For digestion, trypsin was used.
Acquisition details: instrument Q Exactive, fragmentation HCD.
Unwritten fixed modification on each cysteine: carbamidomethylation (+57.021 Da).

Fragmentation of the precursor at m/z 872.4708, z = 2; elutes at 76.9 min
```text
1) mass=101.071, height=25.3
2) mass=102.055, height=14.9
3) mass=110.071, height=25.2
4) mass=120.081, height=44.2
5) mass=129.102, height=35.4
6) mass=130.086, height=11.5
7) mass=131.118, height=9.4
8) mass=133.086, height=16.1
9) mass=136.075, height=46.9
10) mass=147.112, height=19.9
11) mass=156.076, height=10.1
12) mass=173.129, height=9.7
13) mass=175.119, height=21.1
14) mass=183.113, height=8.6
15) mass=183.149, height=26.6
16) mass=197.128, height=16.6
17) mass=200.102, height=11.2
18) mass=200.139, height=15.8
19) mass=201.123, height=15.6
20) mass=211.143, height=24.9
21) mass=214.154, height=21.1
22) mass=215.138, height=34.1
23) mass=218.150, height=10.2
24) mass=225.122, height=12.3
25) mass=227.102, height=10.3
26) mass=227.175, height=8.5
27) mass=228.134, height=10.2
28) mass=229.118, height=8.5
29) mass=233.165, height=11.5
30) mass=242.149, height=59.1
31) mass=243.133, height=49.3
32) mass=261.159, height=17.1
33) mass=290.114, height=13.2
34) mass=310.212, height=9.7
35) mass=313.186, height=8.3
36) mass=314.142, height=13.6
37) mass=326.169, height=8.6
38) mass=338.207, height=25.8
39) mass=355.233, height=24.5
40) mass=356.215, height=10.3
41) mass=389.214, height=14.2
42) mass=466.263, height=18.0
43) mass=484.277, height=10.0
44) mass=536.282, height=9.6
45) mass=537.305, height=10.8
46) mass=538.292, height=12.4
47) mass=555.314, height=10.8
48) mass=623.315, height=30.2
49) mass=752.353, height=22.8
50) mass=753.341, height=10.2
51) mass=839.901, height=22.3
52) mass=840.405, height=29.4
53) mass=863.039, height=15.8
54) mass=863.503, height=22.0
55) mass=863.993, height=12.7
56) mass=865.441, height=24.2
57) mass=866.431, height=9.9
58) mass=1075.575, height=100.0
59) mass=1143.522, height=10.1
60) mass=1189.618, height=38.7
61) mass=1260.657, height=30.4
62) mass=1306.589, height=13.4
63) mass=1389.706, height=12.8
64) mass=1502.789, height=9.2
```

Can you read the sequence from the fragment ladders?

The precursor sits at m/z 872.4708 with charge 2+, so the neutral mass is 1742.927 Da.

With water plus a proton (19.018) as the starting point, the y ladder from the C-terminus reads:
y1 147.112: +128.094 = K
y2 218.150: +71.038 = A
y4 389.214: +171.064 = a gap, perhaps G + N
y5 536.282: +147.068 = F
y6 623.315: +87.033 = S
y7 752.353: +129.038 = E
y8 865.441: +113.088 = L/I
y10 1075.575: +210.134 = a gap, perhaps L/I + P
y11 1189.618: +114.043 = N
y12 1260.657: +71.039 = A
y13 1389.706: +129.049 = maybe E
y14 1502.789: +113.083 = L/I
From the last y ion to the intact peptide (MH+): 241.15 = a gap, perhaps L/I + Q

Reading the b ions from the N-terminus, with a proton (1.007) as the start:
b2 242.149: +241.142 = a gap, perhaps L/I + Q
b3 355.233: +113.084 = L/I
b4 484.277: +129.044 = maybe E
b5 555.314: +71.037 = A

That gives <gap 241.142>L<gap 129.044>AN<gap 210.134>LESF<gap 171.064>AK; these steps do not settle the rest. Mass does not tell L from I, so L stands for either.

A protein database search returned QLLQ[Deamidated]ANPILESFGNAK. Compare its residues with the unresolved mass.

Gap 241.142 -> QL (241.143)
Gap 129.044 -> Q[Deamidated] (129.043)
Gap 210.134 -> PI (210.137)
Gap 171.064 -> GN (171.064)
Calculated mass 1742.920 Da; observed 1742.927 Da.

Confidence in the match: 95%
Marked peaks: {"1075.575": "y10", "242.149": "b2", "243.133": "int. LQ[Deamidated]", "120.081": "imm(F)", "1189.618": "y11", "129.102": "y1-H2O", "215.138": "int. LQ[Deamidated]-CO", "1260.657": "y12", "623.315": "y6", "183.149": "int. PI-CO", "338.207": "b3-NH3", "101.071": "a1", "211.143": "int. PI", "355.233": "b3", "865.441": "y8", "752.353": "y7", "214.154": "a2", "147.112": "y1", "466.263": "b4-H2O", "200.139": "y2-H2O", "201.123": "y2-NH3", "102.055": "imm(E)", "389.214": "y4", "1389.706": "y13", "538.292": "y10(2+)", "225.122": "b2-NH3", "130.086": "y1-NH3", "555.314": "b5", "537.305": "b5-H2O", "356.215": "int. LLQ[Deamidated]", "218.150": "y2", "484.277": "b4", "536.282": "y5", "1502.789": "y14", "227.175": "int. LL"}